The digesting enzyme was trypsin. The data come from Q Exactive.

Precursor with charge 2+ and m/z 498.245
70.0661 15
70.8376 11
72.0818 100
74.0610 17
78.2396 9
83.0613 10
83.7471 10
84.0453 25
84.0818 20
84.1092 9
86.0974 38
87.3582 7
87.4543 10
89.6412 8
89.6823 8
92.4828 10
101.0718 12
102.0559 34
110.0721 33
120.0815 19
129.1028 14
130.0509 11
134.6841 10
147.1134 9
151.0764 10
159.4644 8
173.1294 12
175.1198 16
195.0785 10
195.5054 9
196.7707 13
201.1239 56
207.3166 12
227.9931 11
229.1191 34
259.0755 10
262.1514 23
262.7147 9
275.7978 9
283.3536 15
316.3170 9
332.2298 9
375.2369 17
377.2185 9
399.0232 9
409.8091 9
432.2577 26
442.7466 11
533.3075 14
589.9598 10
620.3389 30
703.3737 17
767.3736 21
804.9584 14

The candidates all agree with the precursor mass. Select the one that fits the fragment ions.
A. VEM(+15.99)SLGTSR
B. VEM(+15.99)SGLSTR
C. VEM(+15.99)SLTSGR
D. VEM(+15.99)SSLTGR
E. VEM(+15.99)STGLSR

E: VEM(+15.99)STGLSR. Count the b and y ions that match: 6 for A, 5 for B, 5 for C, 5 for D and 8 for E.

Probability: 99%
Interpreted peaks: 72.0818 = immonium V, 74.0610 = immonium T, 84.0453 = immonium E-H2O, 86.0974 = immonium L/I, 102.0559 = immonium E, 175.1198 = y1+, 201.1239 = a2+, 229.1191 = b2+, 262.1514 = y2+, 375.2369 = y3+, 432.2577 = y4+, 533.3075 = y5+, 620.3389 = y6+, 703.3737 = y7-CH4SO+, 767.3736 = y7+